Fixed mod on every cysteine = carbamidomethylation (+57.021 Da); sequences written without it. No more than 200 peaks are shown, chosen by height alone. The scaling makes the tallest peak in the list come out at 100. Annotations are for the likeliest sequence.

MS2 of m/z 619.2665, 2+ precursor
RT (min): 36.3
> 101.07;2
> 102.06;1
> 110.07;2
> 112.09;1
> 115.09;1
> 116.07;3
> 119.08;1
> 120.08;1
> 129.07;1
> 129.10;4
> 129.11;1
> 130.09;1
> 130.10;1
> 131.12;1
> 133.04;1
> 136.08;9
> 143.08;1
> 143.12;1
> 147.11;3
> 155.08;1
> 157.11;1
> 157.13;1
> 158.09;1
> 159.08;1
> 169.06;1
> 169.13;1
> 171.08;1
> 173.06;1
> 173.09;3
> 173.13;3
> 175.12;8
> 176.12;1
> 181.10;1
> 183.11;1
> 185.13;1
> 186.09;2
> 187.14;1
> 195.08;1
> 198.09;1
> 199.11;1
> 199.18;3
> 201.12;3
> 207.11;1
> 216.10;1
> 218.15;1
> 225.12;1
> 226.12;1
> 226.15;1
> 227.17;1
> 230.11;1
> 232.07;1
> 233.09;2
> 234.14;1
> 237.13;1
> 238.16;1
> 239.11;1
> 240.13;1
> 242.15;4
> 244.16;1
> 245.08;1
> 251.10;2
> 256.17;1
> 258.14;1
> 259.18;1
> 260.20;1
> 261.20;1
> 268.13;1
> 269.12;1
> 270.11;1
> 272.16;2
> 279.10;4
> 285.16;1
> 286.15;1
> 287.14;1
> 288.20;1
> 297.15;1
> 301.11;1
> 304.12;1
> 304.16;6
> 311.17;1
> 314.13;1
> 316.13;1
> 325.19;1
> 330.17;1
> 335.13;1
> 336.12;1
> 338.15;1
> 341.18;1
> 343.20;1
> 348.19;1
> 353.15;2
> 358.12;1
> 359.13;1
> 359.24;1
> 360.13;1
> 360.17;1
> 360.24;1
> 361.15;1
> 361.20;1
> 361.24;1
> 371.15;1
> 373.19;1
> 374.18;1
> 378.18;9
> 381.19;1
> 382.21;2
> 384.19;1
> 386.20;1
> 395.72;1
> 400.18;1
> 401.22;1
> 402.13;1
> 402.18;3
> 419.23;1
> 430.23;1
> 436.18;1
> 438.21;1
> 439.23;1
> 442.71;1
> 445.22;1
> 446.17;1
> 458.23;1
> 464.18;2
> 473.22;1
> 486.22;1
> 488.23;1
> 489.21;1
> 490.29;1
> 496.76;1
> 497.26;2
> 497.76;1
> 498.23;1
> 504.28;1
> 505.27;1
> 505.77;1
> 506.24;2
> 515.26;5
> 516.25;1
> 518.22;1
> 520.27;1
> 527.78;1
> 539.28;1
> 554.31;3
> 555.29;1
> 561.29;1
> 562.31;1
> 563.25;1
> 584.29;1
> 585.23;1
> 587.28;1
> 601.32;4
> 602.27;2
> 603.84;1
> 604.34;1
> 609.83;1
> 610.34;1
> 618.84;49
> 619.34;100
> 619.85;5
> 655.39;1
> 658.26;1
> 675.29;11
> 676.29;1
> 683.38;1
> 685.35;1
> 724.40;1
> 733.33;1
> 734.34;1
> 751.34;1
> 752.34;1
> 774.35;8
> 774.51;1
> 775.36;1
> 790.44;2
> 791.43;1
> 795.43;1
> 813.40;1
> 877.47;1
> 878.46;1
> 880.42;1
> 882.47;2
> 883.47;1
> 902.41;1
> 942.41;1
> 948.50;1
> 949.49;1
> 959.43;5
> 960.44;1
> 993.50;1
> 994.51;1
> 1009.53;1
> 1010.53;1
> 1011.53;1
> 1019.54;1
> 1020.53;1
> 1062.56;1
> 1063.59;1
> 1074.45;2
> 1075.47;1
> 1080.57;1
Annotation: 175.12 (y(1) +R), 304.16 (y(2) +E), 401.22 (y(3) +P), 458.23 (y(4) +G), 515.26 (y(5) +G), 675.29 (y(6) +C), 338.15 (y(6)^2), 774.35 (y(7) +V), 902.41 (y(8) +Q), 959.43 (y(9) +G), 1074.45 (y(10) +D), 279.10 (b(2) +YD), 336.12 (b(3) +G), 464.18 (b(4) +Q), 157.11 (y(1)-H2O), 158.09 (y(1)-NH3), 287.14 (y(2)-NH3), 384.19 (y(3)-NH3), 498.23 (y(5)-NH3), 658.26 (y(6)-NH3), 442.71 (y(8)-H2O^2), 942.41 (y(9)-NH3), 446.17 (b(4)-H2O), 251.10 (a(2)), 436.18 (a(4)), 285.16 (int. GQV), 301.11 (int. DGQ), 400.18 (int. DGQV), 101.07 (immonium Q), 102.06 (immonium E), 112.09 (immonium R-NH3), 129.11 (immonium R), 133.04 (immonium C(cam)), 136.08 (immonium Y), 176.12 (y(1) 13C), 676.29 (y(6) 13C), 775.36 (y(7) 13C), 960.44 (y(9) 13C)
Proposed peptide: YDGQVCGGPER
Match probability: 0.99
Modified residues: only the fixed ones
Chemical formula: C50H76N16O19S
Precursor error: -0.7 ppm
Cleavages seen: 10 of 10
From protein: Integrin beta-2-like protein (Itgb2l, Q3UV74)
Protein positions: 516-526
Organism: Mus musculus
Neutral mass: 1236.518 Da
Order not fixed by the main ion series: none
Probable second peptide in the scan: SLAASPRPPQGR, 2+, precursor 618.84. Ions: 201.12 (b(2)), 272.16 (b(3)), 343.20 (b(4)), 554.31 (y(5)), 683.38 (b(7)), 1062.56 (b(11))

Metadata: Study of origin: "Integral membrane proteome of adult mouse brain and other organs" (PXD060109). The sample was prepared from Mus musculus. Conditions of this sample: genotype: wild type; material: lung; extract: integral membrane fraction (carbonate-extracted); time: adult. Protein digestion was performed with trypsin.